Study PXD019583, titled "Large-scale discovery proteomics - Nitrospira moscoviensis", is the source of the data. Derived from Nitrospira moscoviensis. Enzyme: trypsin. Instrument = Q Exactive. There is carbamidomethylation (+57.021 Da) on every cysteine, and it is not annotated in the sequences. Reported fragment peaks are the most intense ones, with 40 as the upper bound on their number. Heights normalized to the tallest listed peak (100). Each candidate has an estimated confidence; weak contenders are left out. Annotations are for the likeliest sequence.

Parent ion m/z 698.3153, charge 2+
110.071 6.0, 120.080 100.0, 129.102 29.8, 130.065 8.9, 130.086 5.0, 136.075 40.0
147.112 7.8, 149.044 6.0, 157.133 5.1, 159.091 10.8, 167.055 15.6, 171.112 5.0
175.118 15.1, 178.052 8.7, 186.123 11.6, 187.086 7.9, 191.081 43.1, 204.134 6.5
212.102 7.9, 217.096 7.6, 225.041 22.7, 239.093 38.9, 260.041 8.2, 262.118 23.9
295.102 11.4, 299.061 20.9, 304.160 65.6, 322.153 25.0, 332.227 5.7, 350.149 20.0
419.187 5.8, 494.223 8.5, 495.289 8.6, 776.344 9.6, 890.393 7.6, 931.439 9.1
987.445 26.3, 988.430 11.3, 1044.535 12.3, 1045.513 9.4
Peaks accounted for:
m/z 175.118: y1 +R
m/z 304.160: y2 +E
m/z 419.187: y3 +N[+0.9840]
m/z 776.344: y8
m/z 890.393: y9 +N
m/z 987.445: y10 +P
m/z 494.223: y10(2+)
m/z 262.118: b3 +GGF
m/z 120.080: imm(F)
Putative peptide: GGFFPNGGGSVN[+0.9840]ER
Conf.: very strong, 99%
Other contenders: none found
Modifications: deamidation on N12
Molecular formula: C60H86N18O21
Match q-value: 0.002
Protein: Uncharacterized protein (NITMOv2_1266, A0A0K2G9Z6)
Protein positions: 159-172
Organism: Nitrospira moscoviensis
Neutral mass: 1394.616 Da
Stretches of unproven order: G1-F3, G7-V11